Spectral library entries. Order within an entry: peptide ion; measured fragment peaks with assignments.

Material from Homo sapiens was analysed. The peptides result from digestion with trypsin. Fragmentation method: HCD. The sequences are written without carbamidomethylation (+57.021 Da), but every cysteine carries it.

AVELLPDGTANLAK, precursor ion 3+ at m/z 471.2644
101.07	9
102.06	15 <E immonium>
110.07	52
120.08	57
129.10	38 <y1-H2O>
130.09	22 <y1-NH3>
136.08	45
143.12	100 <a2>
147.11	38 <y1>
171.11	58 <b2>
175.12	23
183.15	10
185.09	11
185.17	14
189.09	11
197.13	14
199.18	41
201.12	15 <y2-NH3>
203.10	13
213.09	20
215.14	40
218.15	19 <y2>
227.10	12
227.18	28
228.13	10
229.12	15
230.11	10 <internal GTA>
233.16	11
243.13	38
244.17	16
246.18	10
257.14	22
285.14	44
300.16	54 <b3>
312.18	10
322.19	22
324.15	13
325.15	13
331.23	12 <y3>
336.15	10
354.16	21
366.72	12
372.17	19
374.17	12
413.24	31 <b4>
434.73	27 <y9-H2O 2+>
443.74	24 <y9 2+>
445.28	13 <y4>
451.23	15
453.23	12
489.28	14
516.31	29 <y5>
552.25	12
564.32	14
569.23	20
582.23	15
602.36	23
674.38	20 <y7>
715.45	37
732.43	15
771.40	10 <y8-H2O>
789.41	28 <y8>
868.45	23 <y9-H2O>
886.46	24 <y9>
Probability: 99%

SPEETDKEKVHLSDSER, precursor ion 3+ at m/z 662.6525
110.07	7 <H immonium>
116.13	5
126.97	6
129.10	21
141.79	7
157.10	42 <a2>
175.12	18 <y1>
179.78	7
182.73	8
185.09	17 <b2>
186.08	8
204.09	9
223.48	8
227.18	8
296.12	14 <b3-H2O>
314.14	14 <b3>
422.20	39 <y7 2+>
539.50	12
566.51	11
593.25	48 <y5>
595.63	16
601.29	51 <y15 3+>
633.64	100 <y16 3+>
634.97	12
640.81	37 <b11 2+>
656.31	16
656.65	74 <precursor-H2O 3+>
657.33	21
664.35	50 <y11 2+>
664.86	18
706.34	55 <y6>
721.86	20 <y12 2+>
735.21	11
772.38	44 <y13 2+>
836.91	21 <y14 2+>
837.41	44
843.39	42 <y7>
901.44	62 <y15 2+>
1038.97	12
1698.39	16
1869.30	15
Probability: 99%

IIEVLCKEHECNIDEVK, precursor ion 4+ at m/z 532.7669
102.06	12 <E immonium>
110.07	16 <H immonium>
120.08	9
129.10	34 <y1-H2O>
130.09	24 <y1-NH3>
133.04	11 <C(cam) immonium>
147.11	43 <y1>
183.11	18
185.17	9
199.16	4
199.18	100 <a2>
201.12	45 <internal EV-CO>
215.14	35 <internal IE-CO>
227.18	16 <b2>
229.12	23 <internal EV>
243.13	58 <internal IE>
245.08	9 <internal DE>
246.18	40 <y2>
251.15	11
274.12	8 <internal LC>
288.20	10
289.13	8 <internal CK>
342.20	18 <internal IEV>
356.22	8 <b3>
357.21	16 <y3-H2O>
375.22	12 <y3>
441.25	4
490.26	15 <y4>
491.25	5
558.60	5 <y13 3+>
558.93	10
591.61	20 <y14 3+>
592.28	7
603.33	4 <y5>
628.63	33
631.32	7
634.63	18 <y15 3+>
634.96	29 <y15 3+ isotope>
666.98	4
672.32	18 <y16 3+>
672.99	25
700.82	16 <y11 2+>
706.82	4
717.38	8 <y6>
755.32	10
763.85	4
764.34	10
764.83	12
772.33	10 <y12-NH3 2+>
780.84	42 <y12 2+>
814.44	10
820.35	4
820.87	8
828.86	5
837.39	36 <y13 2+>
837.88	44 <y13 2+ isotope>
877.41	12 <y7>
878.41	13 <y14-NH3 2+>
886.92	41 <y14 2+>
888.40	5
951.43	17 <y15 2+>
951.94	22 <y15 2+ isotope>
1007.46	4
1144.52	4
Probability: 99%

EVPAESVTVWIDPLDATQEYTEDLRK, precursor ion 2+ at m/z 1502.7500
126.05	6
138.06	25
168.07	19
169.10	14 <internal PA>
204.09	27
298.14	49 <internal PAE>
303.22	9 <y2>
366.14	15
367.16	13
385.17	16 <internal PAES>
416.30	40 <y3>
466.23	23
484.24	21 <internal PAESV>
526.25	15 <b5>
531.33	6 <y4>
567.27	28
585.29	12 <a6>
595.28	10 <b6-H2O>
613.29	11 <b6>
648.33	7
666.35	20
684.35	21
694.34	25 <b7-H2O>
712.35	10 <b7>
761.43	9 <y6>
777.37	14
795.39	21 <b8-H2O>
813.40	28 <b8>
814.40	6
876.44	27
894.46	47 <b9-H2O>
912.47	39 <b9>
924.48	12 <y7>
1080.53	12 <b10-H2O>
1098.55	34 <b10>
1181.59	5 <y9>
1211.62	12 <b11>
1241.12	14
1327.65	6
1353.66	49 <y11>
1355.66	13
1388.70	28 <y24 2+>
1389.19	60 <y24 2+ isotope>
1468.66	12 <y12>
1492.20	12
1493.74	40 <precursor-H2O 2+>
1494.22	75 <precursor-NH3 2+>
1495.70	22
1508.29	10
1511.73	11
1512.25	14
1678.83	100 <y14>
1681.78	6
1793.86	45 <y15>
1795.83	15
1906.94	27 <y16>
1908.90	11
2093.03	44 <y17>
2095.98	7
2192.07	6 <y18>
2194.06	7
2293.07	6
2294.09	17
2295.15	6
Probability: 99%